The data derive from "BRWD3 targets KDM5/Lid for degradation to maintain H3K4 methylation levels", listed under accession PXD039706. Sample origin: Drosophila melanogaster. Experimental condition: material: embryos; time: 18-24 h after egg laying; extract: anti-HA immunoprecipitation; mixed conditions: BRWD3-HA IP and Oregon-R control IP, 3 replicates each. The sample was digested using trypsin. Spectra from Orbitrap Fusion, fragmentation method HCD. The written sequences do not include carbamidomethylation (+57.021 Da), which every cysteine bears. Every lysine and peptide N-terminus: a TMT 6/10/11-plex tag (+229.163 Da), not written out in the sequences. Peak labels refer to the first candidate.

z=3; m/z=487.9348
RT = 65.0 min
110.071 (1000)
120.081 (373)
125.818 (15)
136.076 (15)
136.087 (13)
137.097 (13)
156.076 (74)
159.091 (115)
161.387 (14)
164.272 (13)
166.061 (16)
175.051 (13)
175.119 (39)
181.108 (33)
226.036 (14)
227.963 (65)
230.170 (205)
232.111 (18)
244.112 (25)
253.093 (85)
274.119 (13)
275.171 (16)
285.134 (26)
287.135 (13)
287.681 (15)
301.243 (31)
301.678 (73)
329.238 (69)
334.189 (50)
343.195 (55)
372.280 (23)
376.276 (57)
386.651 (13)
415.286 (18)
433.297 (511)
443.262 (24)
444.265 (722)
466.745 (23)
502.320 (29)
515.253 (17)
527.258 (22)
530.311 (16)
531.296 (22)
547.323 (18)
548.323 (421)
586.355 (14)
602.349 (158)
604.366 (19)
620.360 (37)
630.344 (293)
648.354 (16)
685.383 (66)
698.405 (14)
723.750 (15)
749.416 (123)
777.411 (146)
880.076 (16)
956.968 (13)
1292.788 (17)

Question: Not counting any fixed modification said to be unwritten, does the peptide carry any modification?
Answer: Yes, namely deamidation on N6.

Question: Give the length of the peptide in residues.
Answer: Number of residues: 8.

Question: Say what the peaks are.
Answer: y1 = 376.276 | y2 = 433.297 | y3 = 548.323 | y4 = 685.383 | y4++ = 343.195 | b1 = 329.238 | b2 = 444.265 | b3 = 630.344 | b4 = 777.411 | b6++ = 515.253 | y2-H2O = 415.286 | y3-H2O = 530.311 | y3-NH3 = 531.296 | a1 = 301.243 | a3 = 602.349 | a4 = 749.416 | int. HN(+0.98) = 253.093 | int. FH = 285.134 | H immonium = 110.071 | F immonium = 120.081 | W immonium = 159.091 | intact tag = 230.170

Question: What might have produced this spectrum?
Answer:
* VDWFHN(+0.98)GK [99%]

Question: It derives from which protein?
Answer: Titin (sls, Q9I7U4), residues 3572 to 3579; number of other genes with the same peptide: 1.

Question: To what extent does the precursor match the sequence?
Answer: Referenced to the computed m/z of 487.9345, the error is +0.5 ppm.